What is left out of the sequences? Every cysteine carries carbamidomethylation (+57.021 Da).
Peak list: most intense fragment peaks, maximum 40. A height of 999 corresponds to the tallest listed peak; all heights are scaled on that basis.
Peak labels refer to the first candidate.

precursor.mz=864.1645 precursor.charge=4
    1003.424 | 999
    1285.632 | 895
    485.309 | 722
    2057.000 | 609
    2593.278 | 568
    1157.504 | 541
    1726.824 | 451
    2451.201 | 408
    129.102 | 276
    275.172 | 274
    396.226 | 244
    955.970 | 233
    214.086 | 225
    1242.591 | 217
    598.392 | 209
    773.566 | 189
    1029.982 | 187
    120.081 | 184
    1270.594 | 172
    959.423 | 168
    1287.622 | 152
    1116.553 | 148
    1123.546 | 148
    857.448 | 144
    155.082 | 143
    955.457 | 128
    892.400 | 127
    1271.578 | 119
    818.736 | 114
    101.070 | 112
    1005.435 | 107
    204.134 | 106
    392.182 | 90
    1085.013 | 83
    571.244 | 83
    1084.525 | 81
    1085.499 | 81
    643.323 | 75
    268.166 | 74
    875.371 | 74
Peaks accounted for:
1003.424,b(8)
1285.632,y(13)
485.309,y(5)
1157.504,b(10)
2451.201,y(24)
129.102,y(1)-H2O
275.172,y(3)
396.226,int QPGL
1242.591,a(11)
598.392,y(6)
120.081,F immonium
1270.594,b(11)
155.082,int PG
101.070,Q immonium
204.134,y(2)
1085.013,b(19)^2+
1084.525,y(11)-NH3
643.323,y(13)^2+
268.166,int PGL
875.371,b(7)
Likeliest peptide: FM[+15.9949]EVHTNQPGLQFSTANHLPSEDGSDIPIAGK
Certainty: high
Mods: oxidation on M2
Elemental formula: C150H229N41O51S
Monoisotopic mass: 3452.6307 Da
Precursor mass error: -0.5 ppm
Protein match: Aldose 1-epimerase (Galml1, Q8MR63)
Residues: 283-314
Organism: Drosophila melanogaster
Residues whose order the peaks leave open: F1-N7, P9-G10, Q12-L19, P20-D26, P28-I29, G31-K32

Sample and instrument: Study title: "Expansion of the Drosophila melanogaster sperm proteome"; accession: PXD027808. Material from Drosophila melanogaster was analysed. Proteolytic enzyme: trypsin. Recorded on Q Exactive.